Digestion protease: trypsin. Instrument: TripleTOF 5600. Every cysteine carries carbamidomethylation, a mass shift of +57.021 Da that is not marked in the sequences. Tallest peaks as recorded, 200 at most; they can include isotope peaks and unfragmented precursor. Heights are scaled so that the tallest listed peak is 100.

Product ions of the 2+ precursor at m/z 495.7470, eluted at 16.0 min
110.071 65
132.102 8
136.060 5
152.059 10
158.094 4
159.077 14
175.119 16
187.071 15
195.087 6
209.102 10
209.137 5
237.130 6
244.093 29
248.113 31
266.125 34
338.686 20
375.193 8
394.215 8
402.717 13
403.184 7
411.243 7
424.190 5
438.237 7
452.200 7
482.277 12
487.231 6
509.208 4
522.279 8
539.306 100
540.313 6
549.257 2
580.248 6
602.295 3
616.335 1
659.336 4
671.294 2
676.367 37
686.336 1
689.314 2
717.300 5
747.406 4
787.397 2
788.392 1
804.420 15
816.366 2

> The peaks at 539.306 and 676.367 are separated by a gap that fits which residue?
Spacing 137.061 -> histidine (H), residue mass 137.059.

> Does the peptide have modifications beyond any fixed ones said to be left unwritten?
No.

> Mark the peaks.
m/z 110.071: imm(H)
m/z 158.094: y1-NH3
m/z 159.077: a2
m/z 175.119: y1
m/z 187.071: b2
m/z 195.087: HG internal
m/z 209.102: AH internal
m/z 244.093: b3
m/z 266.125: GAH internal
m/z 338.686: y6 2+
m/z 394.215: y3-NH3
m/z 402.717: y8 2+
m/z 403.184: HGAH internal
m/z 411.243: y3
m/z 438.237: y9 2+
m/z 482.277: y4
m/z 487.231: prec-NH3 2+
m/z 509.208: b6
m/z 522.279: y5-NH3
m/z 539.306: y5
m/z 540.313: y5 isotope
m/z 580.248: b7
m/z 659.336: y6-NH3
m/z 676.367: y6
m/z 689.314: a8
m/z 717.300: b8
m/z 747.406: y7
m/z 787.397: y8-NH3
m/z 804.420: y8
m/z 816.366: b9

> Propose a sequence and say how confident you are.
1. DAGAHGAHVR | 99%

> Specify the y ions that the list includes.
y1, y3, y4, y5, y6, y7, y8 and y9.

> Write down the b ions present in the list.
b2, b3, b6, b7, b8 and b9.